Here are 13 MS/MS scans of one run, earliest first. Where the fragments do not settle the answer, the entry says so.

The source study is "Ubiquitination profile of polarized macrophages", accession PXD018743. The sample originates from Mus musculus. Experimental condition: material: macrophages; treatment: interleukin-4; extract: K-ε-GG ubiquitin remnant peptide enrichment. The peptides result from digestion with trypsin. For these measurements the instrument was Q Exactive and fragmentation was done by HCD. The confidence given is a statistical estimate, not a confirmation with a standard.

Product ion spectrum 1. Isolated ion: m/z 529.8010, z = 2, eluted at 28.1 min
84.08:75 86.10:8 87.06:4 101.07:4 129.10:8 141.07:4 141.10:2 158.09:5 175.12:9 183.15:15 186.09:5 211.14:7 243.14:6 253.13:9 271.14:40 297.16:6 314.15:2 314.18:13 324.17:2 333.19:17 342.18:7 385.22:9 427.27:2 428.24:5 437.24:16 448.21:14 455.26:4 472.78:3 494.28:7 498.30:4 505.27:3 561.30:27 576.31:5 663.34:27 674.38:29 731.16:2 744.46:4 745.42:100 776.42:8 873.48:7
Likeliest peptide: AK(+114.04)AILDASR
Posterior probability: 0.99
Chemical formula: C44H79N15O15; Calculated monoisotopic mass: 1057.5880 Da; Share of listed intensity explained: 48%; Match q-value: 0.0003
What each peak is: 745.42 = y7, 674.38 = y6, 561.30 = y5, 333.19 = y3, 448.21 = y4, 314.18 = b2, 385.22 = b3, 175.12 = y1, 86.10 = immonium L/I, 494.28 = y8^2+, 297.16 = b2-NH3, 158.09 = y1-NH3, 498.30 = b4, 427.27 = int(K(+114.04)AI)

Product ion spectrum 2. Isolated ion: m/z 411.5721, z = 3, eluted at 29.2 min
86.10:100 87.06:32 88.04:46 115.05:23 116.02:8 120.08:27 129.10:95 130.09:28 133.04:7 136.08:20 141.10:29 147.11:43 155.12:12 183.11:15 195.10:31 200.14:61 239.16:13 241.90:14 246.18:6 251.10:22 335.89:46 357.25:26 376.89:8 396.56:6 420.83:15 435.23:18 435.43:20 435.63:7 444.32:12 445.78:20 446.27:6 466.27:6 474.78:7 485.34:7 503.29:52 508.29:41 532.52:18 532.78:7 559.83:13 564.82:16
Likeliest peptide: NIDYK(+114.04)KPLK
Posterior probability: 0.95
Chemical formula: C56H93N15O16; Calculated monoisotopic mass: 1231.6925 Da; Share of listed intensity explained: 55%; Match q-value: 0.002
What each peak is: 86.10 = immonium L/I, 129.10 = y1-H2O, 200.14 = a2, 503.29 = y7^2+, 88.04 = immonium D, 147.11 = y1, 87.06 = a1, 130.09 = y1-NH3, 357.25 = y3, 136.08 = immonium Y, 445.78 = y6^2+, 559.83 = y8^2+, 485.34 = y4

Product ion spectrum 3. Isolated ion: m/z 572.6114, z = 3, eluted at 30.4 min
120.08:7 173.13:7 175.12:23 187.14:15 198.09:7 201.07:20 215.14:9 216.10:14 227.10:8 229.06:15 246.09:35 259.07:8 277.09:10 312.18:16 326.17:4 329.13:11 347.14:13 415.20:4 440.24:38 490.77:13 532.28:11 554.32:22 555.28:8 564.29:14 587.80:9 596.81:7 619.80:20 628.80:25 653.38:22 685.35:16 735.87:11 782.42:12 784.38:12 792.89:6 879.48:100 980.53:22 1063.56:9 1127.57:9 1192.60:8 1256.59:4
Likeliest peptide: MNTLEM(+15.99)TPEVK(+114.04)HR
Posterior probability: 0.99
Chemical formula: C70H118N22O24S2; Calculated monoisotopic mass: 1714.8131 Da; Share of listed intensity explained: 91%; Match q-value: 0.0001
What each peak is: 879.48 = y6, 440.24 = y6^2+, 246.09 = b2, 628.80 = y9^2+, 175.12 = y1, 554.32 = y3, 980.53 = y7, 653.38 = y4, 619.80 = y9-H2O^2+, 312.18 = y2, 685.35 = y10^2+, 187.14 = int(TL-CO), 229.06 = b2-NH3, 564.29 = y8^2+, 216.10 = int(NT), 490.77 = y7^2+, 347.14 = b3, 782.42 = y5, 784.38 = y12-NH3^2+, 735.87 = y11^2+, 532.28 = y8-CH4SO^2+, 329.13 = b3-H2O, 277.09 = int(EM(+15.99)), 1063.56 = y8-CH4SO, 1127.57 = y8, 215.14 = int(TL), 555.28 = y8-H2O^2+, 227.10 = int(PE), 259.07 = int(EM(+15.99)-H2O), 198.09 = int(NT-H2O), 596.81 = y9-CH4SO^2+, 792.89 = y12^2+, 1256.59 = y9, 326.17 = int(PEV)

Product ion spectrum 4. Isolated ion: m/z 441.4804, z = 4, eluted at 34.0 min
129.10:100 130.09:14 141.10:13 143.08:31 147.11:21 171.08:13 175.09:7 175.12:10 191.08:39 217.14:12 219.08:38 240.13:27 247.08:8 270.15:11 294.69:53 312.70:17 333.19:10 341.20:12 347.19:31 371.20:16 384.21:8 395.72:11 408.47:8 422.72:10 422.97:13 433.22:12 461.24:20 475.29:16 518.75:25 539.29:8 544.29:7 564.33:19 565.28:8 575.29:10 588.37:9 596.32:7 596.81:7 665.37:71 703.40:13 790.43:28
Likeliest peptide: EKGGK(+114.04)LDMSDLKAEK
Posterior probability: 0.80
Runners-up: EK(+114.04)GGKLDMSDLKAEK (0.15)
Too few site-determining ions to place the modification firmly.
What each peak is for the leading candidate: 129.10 = y1-H2O, 294.69 = y5^2+, 347.19 = y3, 790.43 = y7, 240.13 = b2-H2O, 518.75 = y9^2+, 147.11 = y1, 461.24 = y8^2+, 475.29 = y4, 130.09 = y1-NH3, 703.40 = y6, 395.72 = y7^2+, 575.29 = y10^2+, 588.37 = y5, 596.32 = b5-H2O

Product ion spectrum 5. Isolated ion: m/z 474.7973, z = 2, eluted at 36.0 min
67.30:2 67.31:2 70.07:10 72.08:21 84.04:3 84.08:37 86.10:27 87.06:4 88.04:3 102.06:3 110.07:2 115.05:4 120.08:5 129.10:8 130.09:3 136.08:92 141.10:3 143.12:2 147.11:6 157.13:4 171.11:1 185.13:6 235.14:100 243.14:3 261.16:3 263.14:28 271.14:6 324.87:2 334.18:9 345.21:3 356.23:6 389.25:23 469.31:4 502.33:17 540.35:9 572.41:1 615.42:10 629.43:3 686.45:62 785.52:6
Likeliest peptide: YVALLK(+114.04)K
Posterior probability: 0.99
Chemical formula: C45H77N11O11; Calculated monoisotopic mass: 947.5804 Da; Share of listed intensity explained: 89%; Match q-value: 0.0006
What each peak is: 235.14 = a2, 136.08 = immonium Y, 686.45 = y5, 84.08 = immonium K-NH3, 263.14 = b2, 86.10 = immonium L/I, 389.25 = y2, 72.08 = immonium V, 502.33 = y3, 615.42 = y4, 334.18 = b3, 540.35 = int(ALLK(+114.04)), 129.10 = y1-H2O, 185.13 = int(AL), 785.52 = y6, 356.23 = int(LK(+114.04)), 147.11 = y1, 157.13 = int(AL-CO), 469.31 = int(LLK(+114.04)), 130.09 = y1-NH3, 143.12 = int(VA-CO), 171.11 = int(VA)

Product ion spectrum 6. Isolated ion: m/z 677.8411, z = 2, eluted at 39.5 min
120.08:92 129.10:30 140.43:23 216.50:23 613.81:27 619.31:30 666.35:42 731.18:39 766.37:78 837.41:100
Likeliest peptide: GAFK(+114.04)AFTGEGQK
Posterior probability: 0.90
Chemical formula: C60H91N17O19; Calculated monoisotopic mass: 1353.6677 Da; Share of listed intensity explained: 74%; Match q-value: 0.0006
What each peak is: 837.41 = b7, 120.08 = immonium F, 766.37 = y7, 619.31 = y6, 129.10 = y1-H2O, 613.81 = y10^2+

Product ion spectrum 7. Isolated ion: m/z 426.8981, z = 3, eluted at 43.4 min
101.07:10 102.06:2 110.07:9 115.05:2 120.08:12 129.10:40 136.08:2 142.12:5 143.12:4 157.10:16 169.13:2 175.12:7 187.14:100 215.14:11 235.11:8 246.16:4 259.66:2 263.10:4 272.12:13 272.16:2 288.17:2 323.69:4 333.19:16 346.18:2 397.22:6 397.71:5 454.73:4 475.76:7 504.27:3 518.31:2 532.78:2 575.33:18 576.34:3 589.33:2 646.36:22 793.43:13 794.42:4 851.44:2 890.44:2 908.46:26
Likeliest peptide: TIGVDFAK(+114.04)SAR
Posterior probability: 0.99
Chemical formula: C55H91N17O18; Calculated monoisotopic mass: 1277.6728 Da; Share of listed intensity explained: 84%; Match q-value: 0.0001
What each peak is: 187.14 = a2, 129.10 = int(GV-CO), 908.46 = y7, 646.36 = y5, 575.33 = y4, 333.19 = y3, 157.10 = int(GV), 272.12 = int(GVD), 793.43 = y6, 120.08 = immonium F, 215.14 = b2, 235.11 = int(DF-CO), 175.12 = y1, 397.22 = y6^2+, 263.10 = int(DF), 246.16 = y2, 454.73 = y7^2+, 323.69 = y5^2+, 504.27 = y8^2+, 532.78 = y9^2+, 272.16 = b3, 288.17 = y4^2+, 890.44 = y7-H2O

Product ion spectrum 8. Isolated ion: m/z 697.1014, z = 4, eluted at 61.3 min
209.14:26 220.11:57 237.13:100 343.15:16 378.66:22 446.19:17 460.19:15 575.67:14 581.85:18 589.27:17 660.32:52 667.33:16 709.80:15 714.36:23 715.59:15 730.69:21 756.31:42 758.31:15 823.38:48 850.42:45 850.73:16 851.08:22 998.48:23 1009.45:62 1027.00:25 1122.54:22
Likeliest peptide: VHPYVHGPPQDLSVHLWYAGPMER
Posterior probability: 0.90
Chemical formula: C129H185N35O33S; Calculated monoisotopic mass: 2784.3595 Da; Share of listed intensity explained: 61%; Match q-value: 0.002
What each peak is: 237.13 = b2, 1009.45 = y8, 660.32 = y6, 823.38 = y7, 850.42 = y22^3+, 209.14 = a2, 1027.00 = y18^2+, 998.48 = y17^2+, 714.36 = b13^2+, 1122.54 = y9, 730.69 = y19^3+, 589.27 = y5

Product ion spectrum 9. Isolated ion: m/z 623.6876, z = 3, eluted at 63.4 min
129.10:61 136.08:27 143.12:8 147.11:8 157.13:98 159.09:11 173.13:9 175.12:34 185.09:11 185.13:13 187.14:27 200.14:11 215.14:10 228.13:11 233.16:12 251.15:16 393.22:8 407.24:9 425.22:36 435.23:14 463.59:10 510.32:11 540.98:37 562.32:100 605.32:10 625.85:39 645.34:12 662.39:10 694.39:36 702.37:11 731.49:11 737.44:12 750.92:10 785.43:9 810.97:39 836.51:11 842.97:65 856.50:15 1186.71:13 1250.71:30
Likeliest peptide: AIPSLHGPLM(+15.99)VLNHVVR
Posterior probability: 0.99
Chemical formula: C84H141N25O21S; Calculated monoisotopic mass: 1868.0455 Da; Share of listed intensity explained: 59%; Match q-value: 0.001
What each peak is: 562.32 = y15^3+, 157.13 = a2, 842.97 = y15^2+, 625.85 = y11^2+, 810.97 = y15-CH4SO^2+, 694.39 = y12^2+, 175.12 = y1, 1250.71 = y11, 435.23 = int(PSLH), 1186.71 = y11-CH4SO, 185.13 = b2, 737.44 = y6, 510.32 = y4, 836.51 = y7, 662.39 = y12-CH4SO^2+, 750.92 = y13^2+, 785.43 = y14-H2O^2+

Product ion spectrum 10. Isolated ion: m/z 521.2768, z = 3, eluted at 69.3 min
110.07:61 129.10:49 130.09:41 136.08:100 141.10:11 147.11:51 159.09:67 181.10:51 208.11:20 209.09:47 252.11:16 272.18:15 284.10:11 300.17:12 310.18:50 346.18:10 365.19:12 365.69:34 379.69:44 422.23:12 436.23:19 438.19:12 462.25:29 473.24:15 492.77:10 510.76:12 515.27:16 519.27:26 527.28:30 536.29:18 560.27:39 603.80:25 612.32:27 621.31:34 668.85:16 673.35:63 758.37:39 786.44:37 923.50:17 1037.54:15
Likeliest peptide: QPLWNHLLSYYK
Posterior probability: 0.99
Chemical formula: C76H108N18O18; Calculated monoisotopic mass: 1560.8089 Da; Share of listed intensity explained: 87%; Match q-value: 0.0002
What each peak is: 136.08 = immonium Y, 159.09 = immonium W, 673.35 = y5, 110.07 = immonium H, 147.11 = y1, 310.18 = y2, 129.10 = y1-H2O, 209.09 = b2-NH3, 379.69 = b6-H2O^2+, 130.09 = y1-NH3, 560.27 = y4, 758.37 = b6-H2O, 786.44 = y6, 621.31 = b5-H2O, 462.25 = y7^2+, 612.32 = y9^2+, 519.27 = y8^2+, 603.80 = y9-NH3^2+, 208.11 = b2-H2O, 436.23 = b7-H2O^2+, 536.29 = b9-H2O^2+, 923.50 = y7, 668.85 = y10^2+, 515.27 = precursor-H2O^3+, 252.11 = int(NH), 272.18 = int(LW-CO), 473.24 = y3, 1037.54 = y8, 510.76 = y8-NH3^2+, 300.17 = int(LW), 365.19 = int(NHL), 438.19 = int(WNH), 492.77 = b8-H2O^2+

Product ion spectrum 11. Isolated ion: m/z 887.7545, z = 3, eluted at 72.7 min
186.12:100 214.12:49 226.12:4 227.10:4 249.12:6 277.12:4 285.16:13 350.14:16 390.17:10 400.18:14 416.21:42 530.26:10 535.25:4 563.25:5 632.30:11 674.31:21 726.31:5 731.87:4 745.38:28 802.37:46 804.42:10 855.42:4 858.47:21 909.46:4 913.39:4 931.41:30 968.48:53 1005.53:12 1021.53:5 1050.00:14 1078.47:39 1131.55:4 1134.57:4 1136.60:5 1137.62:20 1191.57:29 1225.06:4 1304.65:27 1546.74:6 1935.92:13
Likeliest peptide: NVADYYPEYK(+114.04)LLFEGAGSNPGDK
Posterior probability: 0.99
Chemical formula: C120H173N29O40; Calculated monoisotopic mass: 2660.2395 Da; Share of listed intensity explained: 85%; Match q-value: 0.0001
What each peak is: 186.12 = a2, 968.48 = y17^2+, 214.12 = b2, 802.37 = y9, 416.21 = y4, 1078.47 = y11, 931.41 = y10, 1191.57 = y12, 1304.65 = y13, 674.31 = y7, 858.47 = int(PEYK(+114.04)LL), 350.14 = int(ADY), 1050.00 = y18^2+, 400.18 = b4, 285.16 = b3, 1935.92 = y17, 632.30 = int(PEYK(+114.04)), 390.17 = int(YPE), 530.26 = y5, 249.12 = int(FE-CO), 563.25 = b5, 726.31 = b6, 277.12 = int(FE), 227.10 = int(PE), 913.39 = y10-H2O, 1131.55 = y19^2+, 535.25 = a5, 855.42 = y15^2+

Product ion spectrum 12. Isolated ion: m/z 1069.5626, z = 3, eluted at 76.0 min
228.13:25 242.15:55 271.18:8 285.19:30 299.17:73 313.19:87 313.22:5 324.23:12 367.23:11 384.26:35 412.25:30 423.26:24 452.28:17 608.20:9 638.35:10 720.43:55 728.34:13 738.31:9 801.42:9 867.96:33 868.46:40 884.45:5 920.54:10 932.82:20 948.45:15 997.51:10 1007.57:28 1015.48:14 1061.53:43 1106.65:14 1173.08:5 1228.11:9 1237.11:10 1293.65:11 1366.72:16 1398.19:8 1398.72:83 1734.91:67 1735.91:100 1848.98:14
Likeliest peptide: AIGAVPLIQGEYM(+15.99)IPC(+57.02)EK(+114.04)VSSLPTVYLK
Posterior probability: 0.90
Chemical formula: C145H236N34O43S2; Calculated monoisotopic mass: 3205.6767 Da; Share of listed intensity explained: 71%; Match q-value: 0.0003
What each peak is: 1735.91 = y14 M+1, 313.19 = b4, 299.17 = int(IQG), 1734.91 = y14, 242.15 = b3, 720.43 = y6, 868.46 = y14^2+ M+1, 384.26 = a5, 867.96 = y14^2+, 412.25 = b5, 285.19 = a4, 1007.57 = y9, 228.13 = int(GAV), 423.26 = y3, 452.28 = int(PLIQ), 1106.65 = y10, 728.34 = int(PC(+57.02)EK(+114.04)V), 324.23 = int(PLI), 638.35 = int(PLIQGE), 1228.11 = y20-NH3^2+

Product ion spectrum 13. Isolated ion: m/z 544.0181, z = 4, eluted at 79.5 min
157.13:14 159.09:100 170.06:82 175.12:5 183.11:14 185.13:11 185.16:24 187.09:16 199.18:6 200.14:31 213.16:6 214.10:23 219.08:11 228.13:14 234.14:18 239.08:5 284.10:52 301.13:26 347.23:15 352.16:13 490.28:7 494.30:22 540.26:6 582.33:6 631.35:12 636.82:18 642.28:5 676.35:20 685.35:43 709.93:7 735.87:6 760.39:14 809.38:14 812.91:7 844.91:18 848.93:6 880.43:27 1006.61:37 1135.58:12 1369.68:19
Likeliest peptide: WNLAAM(+15.99)TPHDFIEHFLSK
Posterior probability: 0.99
Chemical formula: C101H145N25O27S; Calculated monoisotopic mass: 2172.0462 Da; Share of listed intensity explained: 67%; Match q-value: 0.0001
What each peak is: 159.09 = immonium W, 284.10 = b2-NH3, 685.35 = y11^2+, 200.14 = int(NL-CO), 880.43 = y15^2+, 301.13 = b2, 494.30 = y4, 676.35 = y11-H2O^2+, 1369.68 = y11, 636.82 = y10^2+, 234.14 = y2, 844.91 = y14^2+, 347.23 = y3, 809.38 = y13^2+, 228.13 = int(NL), 157.13 = int(LA-CO), 760.39 = y6, 1135.58 = y9, 631.35 = y5, 219.08 = int(AM(+15.99)), 185.13 = int(LA), 812.91 = y14-CH4SO^2+, 735.87 = y12^2+, 642.28 = b11-NH3^2+